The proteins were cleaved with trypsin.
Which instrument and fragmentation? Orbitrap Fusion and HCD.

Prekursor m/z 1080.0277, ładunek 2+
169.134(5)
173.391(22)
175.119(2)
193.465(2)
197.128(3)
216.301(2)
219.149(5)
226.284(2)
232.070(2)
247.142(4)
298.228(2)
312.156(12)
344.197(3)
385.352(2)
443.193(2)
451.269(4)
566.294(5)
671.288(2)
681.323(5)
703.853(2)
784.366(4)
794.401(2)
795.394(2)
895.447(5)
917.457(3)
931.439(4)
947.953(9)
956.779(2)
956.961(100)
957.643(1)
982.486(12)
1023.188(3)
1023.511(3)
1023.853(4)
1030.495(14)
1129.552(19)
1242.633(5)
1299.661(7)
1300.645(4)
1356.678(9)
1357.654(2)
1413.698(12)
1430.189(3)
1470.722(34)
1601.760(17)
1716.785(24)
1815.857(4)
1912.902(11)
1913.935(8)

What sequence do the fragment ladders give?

Converting the precursor at m/z 1080.0277 (2+) to neutral mass gives 2158.041 Da.

y ladder from the C-terminus, baseline water + proton = 19.018:
y1 175.119: +156.101 = R
y3 451.269: +276.150 = possibly L/I + Y
y4 566.294: +115.025 = D
y5 681.323: +115.029 = D
y6 794.401: +113.078 = L/I
y7 895.447: +101.046 = T
y8 982.486: +87.039 = S
y9 1129.552: +147.066 = F
y10 1242.633: +113.081 = L/I
y11 1299.661: +57.028 = G
y12 1356.678: +57.017 = G
y13 1413.698: +57.020 = G
y14 1470.722: +57.024 = G
y15 1601.760: +131.038 = M
y16 1716.785: +115.025 = D
y17 1815.857: +99.072 = V
y18 1912.902: +97.045 = P
From: last y ion; to: whole peptide (MH+); difference: 246.15 = possibly F + V

b ions read from the N-terminal end; the starting point is a proton (1.007):
b2 247.142: +246.135 = possibly F + V
b3 344.197: +97.055 = P
b ion 1030.495: +686.298 = an unread stretch

The steps fix [gap 246.135]PVDMGGGGLFSTLDD[gap 276.150]R, where a mass stands for residues that they leave open. Any L could be I.

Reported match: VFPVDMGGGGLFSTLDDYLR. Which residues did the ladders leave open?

246.135 Da is VF, whose residues add up to 246.137.
276.150 Da is YL, whose residues add up to 276.147.
Peptide mass: 2158.040 Da (calculated).

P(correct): 0.99
Explained peaks:
mz,ion
169.134,PV-CO internal
175.119,y(1)
197.128,PV internal
219.149,a(2)
247.142,b(2)
312.156,PVD internal
344.197,b(3)
443.193,PVDM internal
451.269,y(3)
566.294,y(4)
681.323,y(5)
794.401,y(6)
895.447,y(7)
947.953,y(18)-H2O++
956.961,y(18)++
982.486,y(8)
1030.495,b(11)
1129.552,y(9)
1242.633,y(10)
1299.661,y(11)
1356.678,y(12)
1413.698,y(13)
1470.722,y(14)
1601.760,y(15)
1716.785,y(16)
1815.857,y(17)
1912.902,y(18)